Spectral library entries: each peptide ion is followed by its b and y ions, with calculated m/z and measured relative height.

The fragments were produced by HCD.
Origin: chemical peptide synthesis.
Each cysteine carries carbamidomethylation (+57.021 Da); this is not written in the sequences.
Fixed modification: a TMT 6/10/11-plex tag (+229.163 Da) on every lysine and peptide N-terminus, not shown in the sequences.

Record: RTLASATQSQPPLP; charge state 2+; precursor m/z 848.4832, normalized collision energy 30
116.071 30 y1
229.155 10 y2
326.207 70 y3
386.271 10 b1
423.260 999 y4
529.811 20 b8^2
573.327 50 b9^2
600.403 10 b3
637.357 649 b10^2
671.440 20 b4
685.883 280 b11^2
734.409 100 b12^2
790.952 490 b13^2
829.509 20 b6
930.557 20 b7
1058.616 30 b8
1145.648 60 b9
1273.706 569 b10

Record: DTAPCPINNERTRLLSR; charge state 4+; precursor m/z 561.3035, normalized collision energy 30
175.119 100 y1
301.195 180 y7^3
345.197 60 b1
446.245 150 b2
488.319 40 y4
490.283 290 y12^3
517.282 999 b3
575.977 280 y14^3
585.632 50 b13^3
599.656 40 y15^3
614.335 30 b4
629.852 190 y10^2
633.339 100 y16^3
686.394 50 y11^2
690.032 60 b16^3
734.921 470 y12^2
774.365 170 b5
814.936 70 y13^2
863.462 90 y14^2

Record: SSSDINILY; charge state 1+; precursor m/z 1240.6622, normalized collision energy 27
317.202 40 b1
404.234 40 b2
491.266 40 b3
606.293 609 b4
719.377 330 b5
833.420 749 b6
946.504 999 b7
1059.588 779 b8

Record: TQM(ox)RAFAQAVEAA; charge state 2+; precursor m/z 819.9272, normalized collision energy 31
161.092 71 y2
290.135 36 y3
331.218 71 b1
459.276 36 b2
526.281 36 b7^2
590.311 178 b8^2
625.829 464 b9^2
675.364 500 b10^2
739.885 999 b11^2
775.403 464 b12^2

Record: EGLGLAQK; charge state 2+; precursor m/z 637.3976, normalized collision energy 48
359.213 829 b1
376.276 629 y1
416.234 949 b2
504.334 320 y2
529.318 490 b3
575.371 310 y3
586.340 999 b4
688.456 60 y4
699.424 400 b5
745.477 110 y5
770.461 160 b6
858.561 20 y6
898.520 50 b7
915.582 70 y7

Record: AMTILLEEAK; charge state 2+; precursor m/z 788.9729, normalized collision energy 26
301.207 420 b1
376.276 849 y1
432.248 420 b2
447.313 769 y2
533.295 509 b3
576.355 569 y3
646.380 809 b4
705.398 709 y4
759.464 759 b5
818.482 739 y5
872.548 599 b6
931.566 999 y6
1001.590 589 b7
1044.650 340 y7
1130.633 579 b8
1145.698 460 y8
1201.670 390 b9
1276.738 470 y9

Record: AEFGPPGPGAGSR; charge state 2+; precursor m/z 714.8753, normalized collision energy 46
175.119 629 y1
262.151 50 y2
272.646 10 y6^2
301.207 949 b1
319.172 70 y3
349.683 10 y8^2
390.210 60 y4
430.250 989 b2
447.231 40 y5
544.284 160 y6
577.318 360 b3
601.305 120 y7
634.340 999 b4
698.358 200 y8
731.393 120 b5
795.411 160 y9
828.445 20 b6
852.432 150 y10
885.467 160 b7
999.501 150 y11
1039.541 10 b9
1128.543 30 y12

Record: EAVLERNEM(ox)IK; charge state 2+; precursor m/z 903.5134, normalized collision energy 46
359.213 699 b1
376.276 480 y1
430.250 939 b2
464.277 60 b6^2
489.360 160 y2
521.298 30 b7^2
529.318 999 b3
585.819 40 b8^2
642.402 500 b4
771.445 410 b5
927.546 140 b6
1041.589 90 b7
1170.632 140 b8

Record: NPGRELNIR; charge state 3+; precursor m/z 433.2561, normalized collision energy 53
175.119 749 y1
288.203 90 y2
327.698 120 b4^2
344.213 999 b1
392.219 70 b5^2
402.246 90 y3
441.266 50 b2
448.761 10 b6^2
498.287 100 b3
515.330 150 y4
644.373 50 y5
783.431 20 b5

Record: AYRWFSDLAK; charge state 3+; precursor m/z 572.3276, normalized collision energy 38
301.207 70 b1
310.690 160 b3^2
376.276 320 y1
403.729 30 b4^2
447.313 400 y2
464.271 70 b2
477.263 30 b5^2
520.779 40 b6^2
548.305 10 y7^2
560.397 529 y3
578.293 999 b7^2
620.372 30 b3
626.356 20 y8^2
634.835 70 b8^2
670.353 50 b9^2
675.424 100 y4
707.888 40 y9^2
762.456 170 y5
909.524 60 y6
953.519 10 b5
1095.604 30 y7
1155.578 50 b7
1339.700 20 b9

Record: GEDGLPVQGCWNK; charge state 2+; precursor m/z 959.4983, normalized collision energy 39
287.192 110 b1
376.276 410 y1
416.234 200 b2
490.319 230 y2
531.261 999 b3
588.283 709 b4
676.398 170 y3
701.367 549 b5
798.419 100 b6
836.429 70 y4
893.450 210 y5
897.488 120 b7
1021.509 80 y6
1025.547 70 b8
1217.630 160 y8
1387.735 40 y10

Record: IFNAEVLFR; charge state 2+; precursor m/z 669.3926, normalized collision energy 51
175.119 999 y1
322.187 130 y2
343.254 709 b1
435.271 80 y3
490.323 370 b2
534.340 130 y4
604.366 849 b3
663.382 20 y5
675.403 460 b4
734.420 30 y6
804.445 380 b5
848.462 30 y7
903.514 20 b6
995.531 30 y8